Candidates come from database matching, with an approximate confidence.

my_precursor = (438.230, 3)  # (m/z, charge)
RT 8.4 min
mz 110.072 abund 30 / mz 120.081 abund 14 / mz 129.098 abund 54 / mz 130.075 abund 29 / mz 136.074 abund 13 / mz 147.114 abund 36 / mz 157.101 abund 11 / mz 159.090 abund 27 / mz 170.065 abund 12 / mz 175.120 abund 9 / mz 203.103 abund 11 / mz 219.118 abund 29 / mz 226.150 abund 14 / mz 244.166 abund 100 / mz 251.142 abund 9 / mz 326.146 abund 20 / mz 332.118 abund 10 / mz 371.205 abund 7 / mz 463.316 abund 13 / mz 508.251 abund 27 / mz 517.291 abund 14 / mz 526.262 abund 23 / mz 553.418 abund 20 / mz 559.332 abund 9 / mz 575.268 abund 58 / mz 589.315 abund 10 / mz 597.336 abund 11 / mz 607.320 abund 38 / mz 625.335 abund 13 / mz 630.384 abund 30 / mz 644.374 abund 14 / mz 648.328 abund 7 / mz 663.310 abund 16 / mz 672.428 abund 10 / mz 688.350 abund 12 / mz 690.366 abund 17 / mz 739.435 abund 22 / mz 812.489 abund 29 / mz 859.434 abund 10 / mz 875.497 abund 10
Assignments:
147.11  y1
244.17  y2
575.27  y5
688.35  y6
326.15  b3
526.26  b5
625.34  b6
508.25  b5-H2O
607.32  b6-H2O
597.34  a6
110.07  imm H
Sequence: STHLSVISEDPK
Assignment confidence: firm
Alternative assignments: none close
Elemental formula: C56H93N15O21; Theoretical neutral mass: 1311.6670 Da; Bond coverage: 6 of 11; Order not fixed by the main ion series: S1-H3, L4-S5, S8-D10

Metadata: Protease: trypsin.